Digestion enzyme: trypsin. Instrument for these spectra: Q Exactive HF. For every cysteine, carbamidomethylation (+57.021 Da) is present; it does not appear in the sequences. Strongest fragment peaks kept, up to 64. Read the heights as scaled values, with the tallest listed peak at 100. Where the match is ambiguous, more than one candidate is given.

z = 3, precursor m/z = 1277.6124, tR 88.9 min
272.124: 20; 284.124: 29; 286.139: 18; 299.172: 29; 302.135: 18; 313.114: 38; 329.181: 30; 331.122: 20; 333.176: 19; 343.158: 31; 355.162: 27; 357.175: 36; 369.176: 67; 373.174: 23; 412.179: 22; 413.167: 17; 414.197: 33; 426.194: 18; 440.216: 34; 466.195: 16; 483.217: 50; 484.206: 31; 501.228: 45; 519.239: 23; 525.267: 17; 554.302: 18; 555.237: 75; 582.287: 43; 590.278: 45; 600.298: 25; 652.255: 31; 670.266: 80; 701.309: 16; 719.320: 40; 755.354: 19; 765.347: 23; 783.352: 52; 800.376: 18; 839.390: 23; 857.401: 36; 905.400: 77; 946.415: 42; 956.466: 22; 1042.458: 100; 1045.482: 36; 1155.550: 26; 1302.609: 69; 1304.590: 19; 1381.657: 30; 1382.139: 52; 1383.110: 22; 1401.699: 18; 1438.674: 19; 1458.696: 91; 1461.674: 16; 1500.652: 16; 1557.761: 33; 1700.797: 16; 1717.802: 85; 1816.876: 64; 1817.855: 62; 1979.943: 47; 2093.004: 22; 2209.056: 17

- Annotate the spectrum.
  333.176,y3
519.239,y5
590.278,y6
719.320,y7
905.400,y8
1042.458,y9
1155.550,y10
1302.609,y11
1401.699,y12
1458.696,y13
1557.761,y14
1717.802,y15
1816.876,y16
1979.943,y17
2093.004,y18
1381.657,y25²⁺
299.172,b3
414.197,b4
501.228,b5
600.298,b6
800.376,b8
857.401,b9
956.466,b10
701.309,y7-H2O
1700.797,y15-NH3
483.217,b5-H2O
484.206,b5-NH3
582.287,b6-H2O
783.352,b8-NH3
839.390,b9-H2O
272.124,int AAE
284.124,int DSV-H2O
286.139,int EGV
302.135,int DSV
313.114,int QDS-H2O
331.122,int QDS
343.158,int VQD
357.175,int VAEG
369.176,int PAAE
373.174,int DSVA
440.216,int PAAEA
555.237,int PAAEAD

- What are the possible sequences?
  {"AVQDSVAEGVIPAAEADDIYVCVGVFIHWEAADDAK": 0.99}

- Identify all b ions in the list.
  b3, b4, b5, b6, b8, b9 and b10.